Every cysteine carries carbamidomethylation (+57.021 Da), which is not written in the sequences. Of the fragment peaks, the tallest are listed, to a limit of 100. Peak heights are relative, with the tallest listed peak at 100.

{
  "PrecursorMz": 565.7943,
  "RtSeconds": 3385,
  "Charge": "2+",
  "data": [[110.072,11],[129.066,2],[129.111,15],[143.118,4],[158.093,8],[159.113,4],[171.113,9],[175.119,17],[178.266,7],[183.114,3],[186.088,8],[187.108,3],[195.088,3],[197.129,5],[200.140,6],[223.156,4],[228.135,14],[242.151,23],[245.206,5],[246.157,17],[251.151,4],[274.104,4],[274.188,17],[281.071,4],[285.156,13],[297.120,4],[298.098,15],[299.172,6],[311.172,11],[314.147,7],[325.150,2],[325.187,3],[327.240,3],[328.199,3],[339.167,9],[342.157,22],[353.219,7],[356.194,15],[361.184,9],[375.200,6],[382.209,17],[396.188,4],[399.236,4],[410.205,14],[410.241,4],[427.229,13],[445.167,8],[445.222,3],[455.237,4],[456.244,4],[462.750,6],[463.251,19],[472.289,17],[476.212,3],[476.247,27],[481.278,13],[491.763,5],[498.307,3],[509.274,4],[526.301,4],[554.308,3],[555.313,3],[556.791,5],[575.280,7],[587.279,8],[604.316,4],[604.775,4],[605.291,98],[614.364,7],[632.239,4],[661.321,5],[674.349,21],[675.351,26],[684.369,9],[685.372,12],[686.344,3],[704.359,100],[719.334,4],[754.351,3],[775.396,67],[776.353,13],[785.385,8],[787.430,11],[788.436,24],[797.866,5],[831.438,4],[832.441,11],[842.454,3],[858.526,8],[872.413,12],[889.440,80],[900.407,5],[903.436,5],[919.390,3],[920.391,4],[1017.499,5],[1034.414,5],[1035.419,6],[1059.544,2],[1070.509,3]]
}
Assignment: AGLNAVETEAR (secure, 99%)
Formula: C46H79N15O18 | Calculated mass: 1129.5728 Da | Mass error: +1.1 ppm | Matched intensity: 54% | Bonds covered: 10 of 10 | Source protein: Chromosome partition protein Smc (smc, Q2KBH5) | Species: Rhizobium etli | Order taken from the database: none
Peak annotations: b2+ (129.066), int(GL-CO) (143.118), y1-NH3+ (158.093), int(GL) (171.113), y1+ (175.119), int(NA) (186.088), int(LN-CO) (200.140), int(LN) (228.135), b3+ (242.151), y2+ (246.157), int(GLN) (285.156), int(LNA) (299.172), a4+ (328.199), b4-NH3+ (339.167), b4+ (356.194), y3+ (375.200), a5+ (399.236), b5-NH3+ (410.205), b5+ (427.229), y8++ (445.222), y4+ (476.247), a6+ (498.307), b6-NH3+ (509.274), b6+ (526.301), precursor-H2O++ (556.791), y5-H2O+ (587.279), y5+ (605.291), y6-H2O+ (686.344), y6+ (704.359), y7+ (775.396), y8-NH3+ (872.413), y8+ (889.440), y10+ (1059.544)

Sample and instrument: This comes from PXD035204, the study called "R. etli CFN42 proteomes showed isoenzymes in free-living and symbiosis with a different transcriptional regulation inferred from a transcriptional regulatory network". The analysed material came from Rhizobium etli CFN 42. enzyme=trypsin. Acquired on LTQ with HCD.